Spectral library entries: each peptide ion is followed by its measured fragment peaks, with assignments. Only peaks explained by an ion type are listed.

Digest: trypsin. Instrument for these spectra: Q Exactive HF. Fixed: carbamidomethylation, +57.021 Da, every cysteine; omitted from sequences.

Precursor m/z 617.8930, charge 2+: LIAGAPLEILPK
> 183.148=13 = int PL-CO
> 199.179=999 = a2
> 200.102=15 = int AGA
> 211.142=30 = int PL
> 227.174=378 = b2
> 242.148=46 = int IAG
> 244.164=117 = y2
> 298.211=13 = b3
> 313.185=143 = int IAGA
> 340.184=123 = int PLE
> 357.248=81 = y3
> 405.258=109 = y7++
> 453.268=152 = int PLEI
> 470.331=26 = y4
> 566.352=96 = int PLEIL
> 765.447=133 = b8
> 809.508=357 = y7
> 937.565=169 = y9
> 1008.603=635 = y10
Confidence: 0.99

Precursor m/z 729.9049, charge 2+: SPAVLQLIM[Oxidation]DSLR
> 143.117=31 = int AV-CO
> 157.096=75 = a2
> 169.097=64 = int PA
> 171.112=73 = int AV
> 175.118=191 = y1
> 185.091=210 = b2
> 201.122=131 = int SL
> 242.148=106 = int LQ
> 256.128=999 = b3
> 268.164=108 = int PAV
> 327.201=322 = a4
> 355.196=372 = b4
> 375.233=446 = y3
> 450.269=60 = b5-H2O
> 468.280=134 = b5
> 490.260=111 = y4
> 596.336=32 = b6
> 637.295=202 = y5
> 686.375=108 = y6-CH4SO
> 750.374=283 = y6
> 799.461=31 = y7-CH4SO
> 863.462=405 = y7
> 927.518=158 = y8-CH4SO
> 991.519=335 = y8
> 1040.604=319 = y9-CH4SO
> 1104.602=527 = y9
> 1203.672=33 = y10
Confidence: 0.99